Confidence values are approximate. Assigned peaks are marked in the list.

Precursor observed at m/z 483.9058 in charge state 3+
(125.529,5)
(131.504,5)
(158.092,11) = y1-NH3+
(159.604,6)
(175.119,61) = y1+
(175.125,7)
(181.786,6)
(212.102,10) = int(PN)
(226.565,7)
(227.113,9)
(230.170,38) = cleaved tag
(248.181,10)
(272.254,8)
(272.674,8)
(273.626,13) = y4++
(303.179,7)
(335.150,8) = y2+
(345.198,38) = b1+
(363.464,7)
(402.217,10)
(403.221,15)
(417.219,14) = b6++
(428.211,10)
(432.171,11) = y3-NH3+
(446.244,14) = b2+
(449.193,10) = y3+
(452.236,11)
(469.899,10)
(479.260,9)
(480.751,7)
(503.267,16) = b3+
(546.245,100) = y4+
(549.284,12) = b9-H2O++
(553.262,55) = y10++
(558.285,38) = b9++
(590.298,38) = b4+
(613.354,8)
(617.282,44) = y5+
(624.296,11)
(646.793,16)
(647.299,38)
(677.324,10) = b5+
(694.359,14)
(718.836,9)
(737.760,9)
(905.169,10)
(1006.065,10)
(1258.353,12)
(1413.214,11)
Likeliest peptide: [TMT6plex]-DTGSSRAPNC[Carbamidomethyl]R
Estimated confidence: secure
PTMs: a TMT 6/10/11-plex tag on the N-terminus and carbamidomethylation on C10 | Molecular formula: C53[13C]4H97N20[15N]O21S | Calculated mass: 1448.6993 Da | Precursor mass error: -2.6 ppm | Matched intensity: 64% | Bond coverage: 10 of 10 | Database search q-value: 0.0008 | Organism: Homo sapiens | Neutral mass: 1448.696 Da

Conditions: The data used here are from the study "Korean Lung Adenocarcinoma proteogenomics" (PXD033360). Biological source: Homo sapiens. Sample conditions: material: lung tissue; clinical group: never-smoker lung adenocarcinoma without EGFR or ALK alteration; extract: tryptic peptides, high-pH reversed-phase fraction, global proteome; fraction: 12. The proteins had been digested by trypsin. Recorded with HCD fragmentation (instrument: Q Exactive).